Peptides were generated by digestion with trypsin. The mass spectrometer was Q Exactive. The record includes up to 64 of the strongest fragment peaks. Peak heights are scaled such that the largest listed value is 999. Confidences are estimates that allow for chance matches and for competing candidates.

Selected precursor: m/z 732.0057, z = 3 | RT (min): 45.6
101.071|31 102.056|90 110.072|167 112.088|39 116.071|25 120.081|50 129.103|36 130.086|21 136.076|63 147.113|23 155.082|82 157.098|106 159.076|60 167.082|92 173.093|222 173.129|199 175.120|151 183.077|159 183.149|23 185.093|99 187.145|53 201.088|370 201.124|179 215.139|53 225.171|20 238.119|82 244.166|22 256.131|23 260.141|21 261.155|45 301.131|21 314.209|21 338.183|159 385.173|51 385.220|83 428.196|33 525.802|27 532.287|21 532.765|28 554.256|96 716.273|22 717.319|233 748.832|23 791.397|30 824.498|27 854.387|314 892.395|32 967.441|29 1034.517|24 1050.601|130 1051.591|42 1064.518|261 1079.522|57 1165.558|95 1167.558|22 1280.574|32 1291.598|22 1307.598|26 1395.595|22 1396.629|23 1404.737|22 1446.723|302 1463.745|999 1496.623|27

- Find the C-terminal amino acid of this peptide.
  R (arginine).

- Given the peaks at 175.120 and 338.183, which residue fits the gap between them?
  That is a gap of 163.063, so it matches tyrosine (Y) (residue mass 163.063).

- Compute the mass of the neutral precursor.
  2192.995 Da [(m/z − 1.00728) × 3].

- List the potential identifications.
  EALPSAETDDTPLHYSEYR 99%

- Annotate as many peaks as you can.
  102.056 a1, 110.072 immonium H, 112.088 immonium R-NH3, 136.076 immonium Y, 157.098 int PS-CO, 159.076 int SA, 167.082 int PS-H2O, 173.093 a2, 175.120 y1, 183.077 b2-H2O, 185.093 int PS, 201.088 b2, 238.119 int PSA-H2O, 256.131 int PSA, 301.131 int HY, 338.183 y2, 385.173 int PSAE, 532.765 y8++, 554.256 y4, 717.319 y5, 748.832 y12++, 854.387 y6, 892.395 y15++, 1064.518 y8, 1165.558 y9, 1280.574 y10, 1395.595 y11

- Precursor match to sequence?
  +4.1 ppm, based on a calculated m/z of 732.0027.